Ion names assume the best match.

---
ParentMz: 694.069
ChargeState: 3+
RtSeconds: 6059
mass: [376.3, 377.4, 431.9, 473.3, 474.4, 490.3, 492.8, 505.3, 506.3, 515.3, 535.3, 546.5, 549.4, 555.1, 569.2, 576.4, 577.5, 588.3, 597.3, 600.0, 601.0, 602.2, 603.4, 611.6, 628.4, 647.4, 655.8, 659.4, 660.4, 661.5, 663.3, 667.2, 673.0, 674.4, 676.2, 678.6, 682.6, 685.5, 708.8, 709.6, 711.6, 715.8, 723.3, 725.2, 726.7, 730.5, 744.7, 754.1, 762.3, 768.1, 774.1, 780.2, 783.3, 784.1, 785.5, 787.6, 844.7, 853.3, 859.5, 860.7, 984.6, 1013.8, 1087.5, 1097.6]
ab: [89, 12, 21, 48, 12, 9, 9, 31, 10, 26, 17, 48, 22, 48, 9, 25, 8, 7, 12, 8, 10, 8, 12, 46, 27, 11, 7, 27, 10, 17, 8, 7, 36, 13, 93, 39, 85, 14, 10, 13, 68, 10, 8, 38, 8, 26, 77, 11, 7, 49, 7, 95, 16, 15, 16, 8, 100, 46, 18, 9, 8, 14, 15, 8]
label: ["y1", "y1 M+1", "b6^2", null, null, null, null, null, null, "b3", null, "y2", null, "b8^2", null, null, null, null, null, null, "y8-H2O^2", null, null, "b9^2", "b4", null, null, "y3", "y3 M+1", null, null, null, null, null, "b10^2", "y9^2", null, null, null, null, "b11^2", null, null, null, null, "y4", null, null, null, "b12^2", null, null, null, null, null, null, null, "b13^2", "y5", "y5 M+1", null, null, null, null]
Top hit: (tmt)-AVDIPHMDIEALK(ac)K(tmt)
P(correct): 0.99
Calculated monoisotopic mass: 2079.1804 Da
Matched intensity: 43%
Backbone bonds with an ion: 10 of 13
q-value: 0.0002
Source protein: Large ribosomal subunit protein uL1 (RPL10A, P62906)
Residues: 79-92
Organism: Homo sapiens
Precursor neutral mass: 2079.185 Da
Residues whose order the peaks leave open: A1-D3, M7-D8

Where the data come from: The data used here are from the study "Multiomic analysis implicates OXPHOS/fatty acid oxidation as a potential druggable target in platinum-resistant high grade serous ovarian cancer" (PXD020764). Species sampled: Homo sapiens. Sample conditions: material: cells; health: high grade serous ovarian cancer; extract: acetyl-lysine peptide enrichment (acetylome); multiplexed conditions: cell line pairs (platinum-sensitive and resistant), carboplatin 8 h, 24 h or vehicle, plus bridge channel. The enzyme used for digestion was trypsin. Acquisition: CID on Orbitrap Fusion. Expect fragment mass errors of up to 0.5 m/z.